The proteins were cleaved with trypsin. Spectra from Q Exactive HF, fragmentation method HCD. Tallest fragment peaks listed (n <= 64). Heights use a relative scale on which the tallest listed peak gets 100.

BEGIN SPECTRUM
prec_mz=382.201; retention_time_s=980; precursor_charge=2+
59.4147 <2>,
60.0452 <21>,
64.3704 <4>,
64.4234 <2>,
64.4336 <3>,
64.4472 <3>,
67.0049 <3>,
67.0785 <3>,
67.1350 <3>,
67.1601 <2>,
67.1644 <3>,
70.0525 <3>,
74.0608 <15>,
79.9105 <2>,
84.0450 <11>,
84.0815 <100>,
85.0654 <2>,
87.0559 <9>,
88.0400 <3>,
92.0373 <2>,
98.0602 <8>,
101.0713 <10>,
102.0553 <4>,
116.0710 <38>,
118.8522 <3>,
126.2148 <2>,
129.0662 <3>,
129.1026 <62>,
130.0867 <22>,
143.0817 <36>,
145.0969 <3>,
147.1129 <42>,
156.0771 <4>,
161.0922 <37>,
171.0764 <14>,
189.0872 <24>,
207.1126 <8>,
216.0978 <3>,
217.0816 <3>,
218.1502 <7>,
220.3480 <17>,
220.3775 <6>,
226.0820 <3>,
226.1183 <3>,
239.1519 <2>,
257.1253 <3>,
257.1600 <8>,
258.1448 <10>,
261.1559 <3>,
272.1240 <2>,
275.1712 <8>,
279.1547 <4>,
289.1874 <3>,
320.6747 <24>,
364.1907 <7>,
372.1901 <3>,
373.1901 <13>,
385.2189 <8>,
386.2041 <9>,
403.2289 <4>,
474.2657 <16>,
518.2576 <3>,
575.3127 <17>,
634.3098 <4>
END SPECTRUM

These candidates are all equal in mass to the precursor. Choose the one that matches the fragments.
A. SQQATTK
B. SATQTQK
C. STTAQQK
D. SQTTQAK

Answer C: STTAQQK. Matched b and y ion counts: 2 for A, 2 for B, 6 for C and 3 for D.

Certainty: 0.99
Fragment matches: 84.0815 [imm. K-NH3], 129.1026 [y1-H2O], 147.1129 [y1], 161.0922 [a2], 189.0872 [b2], 130.0867 [y1-NH3], 60.0452 [a1], 575.3127 [y5], 474.2657 [y4], 74.0608 [imm. T], 171.0764 [b2-H2O], 373.1901 [p-H2O²⁺], 84.0450 [imm. Q-NH3], 258.1448 [y2-NH3], 101.0713 [imm. Q], 386.2041 [y3-NH3], 257.1600 [y2-H2O], 385.2189 [y3-H2O], 275.1712 [y2], 279.1547 [y5-H2O²⁺], 403.2289 [y3], 272.1240 [b3-H2O]